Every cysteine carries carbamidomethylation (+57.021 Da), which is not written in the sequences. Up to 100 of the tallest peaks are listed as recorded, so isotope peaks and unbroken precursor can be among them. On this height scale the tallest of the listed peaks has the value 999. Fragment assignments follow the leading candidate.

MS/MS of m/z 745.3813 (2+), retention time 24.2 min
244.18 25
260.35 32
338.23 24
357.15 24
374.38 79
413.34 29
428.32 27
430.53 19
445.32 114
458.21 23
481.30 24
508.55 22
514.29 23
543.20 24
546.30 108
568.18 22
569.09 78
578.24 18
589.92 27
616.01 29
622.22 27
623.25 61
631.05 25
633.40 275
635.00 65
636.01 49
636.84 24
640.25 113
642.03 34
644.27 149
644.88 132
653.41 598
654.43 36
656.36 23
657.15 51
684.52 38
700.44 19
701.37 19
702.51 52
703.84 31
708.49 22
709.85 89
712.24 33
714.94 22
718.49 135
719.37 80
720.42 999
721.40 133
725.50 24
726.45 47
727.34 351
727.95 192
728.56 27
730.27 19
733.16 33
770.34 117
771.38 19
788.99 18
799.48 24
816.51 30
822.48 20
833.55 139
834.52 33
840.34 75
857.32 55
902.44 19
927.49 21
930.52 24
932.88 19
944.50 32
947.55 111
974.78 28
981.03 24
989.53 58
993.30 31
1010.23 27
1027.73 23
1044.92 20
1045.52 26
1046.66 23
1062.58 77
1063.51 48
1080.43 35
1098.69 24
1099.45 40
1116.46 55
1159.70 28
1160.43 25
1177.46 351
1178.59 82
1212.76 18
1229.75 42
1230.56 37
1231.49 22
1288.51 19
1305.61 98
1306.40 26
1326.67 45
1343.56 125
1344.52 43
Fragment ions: y7 = 720.42 | y12^2+ = 653.41 | y11 = 1177.46 | y6 = 633.40 | y12-18^2+ = 644.27 | y8 = 833.55 | y7 isotope = 721.40 | b13 = 1343.56 | b7 = 770.34 | y4 = 445.32 | b6-17 = 640.25 | y9 = 947.55 | y5 = 546.30 | y12 = 1305.61 | y13^2+ = 709.85 | y11 isotope = 1178.59 | y3 = 374.38 | y10 = 1062.58 | b8-17 = 840.34 | b11 = 1116.46 | y7-18 = 702.51 | y10 isotope = 1063.51 | b13-17 = 1326.67 | b13 isotope = 1344.52 | b11-17 = 1099.45 | y8 isotope = 834.52 | y2 = 260.35 | b9 = 944.50 | y8-17 = 816.51 | b5 = 543.20 | y9-17 = 930.52 | b9-17 = 927.49 | b7 isotope = 771.38
Peptide call: ALQDDNISSTANLK 99%
Mods: none | Monoisotopic mass: 1488.7420 Da | Precursor error: +4.1 ppm | Intensity explained: 61% | Backbone bonds with an ion: 13 of 13 | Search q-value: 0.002 | Protein: CS domain-containing protein (Tb11.01.3290, Q383D2) | Organism: Trypanosoma brucei | Measured neutral mass: 1488.748 Da | Stretches of unproven order: none

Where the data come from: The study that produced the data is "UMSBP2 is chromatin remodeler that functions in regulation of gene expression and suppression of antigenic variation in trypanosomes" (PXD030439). Sampled organism(s): Trypanosoma brucei. The sample: material: cell lysate; treatment: affinity pull-down with TbUMSBP2 bait; extract: high-salt eluate, SDS-PAGE gel band, tryptic digest. Digestion protease: trypsin. Fragmentation was carried out by CID, with LTQ Orbitrap as the instrument. MS2 resolution: low (0.5 m/z tolerance).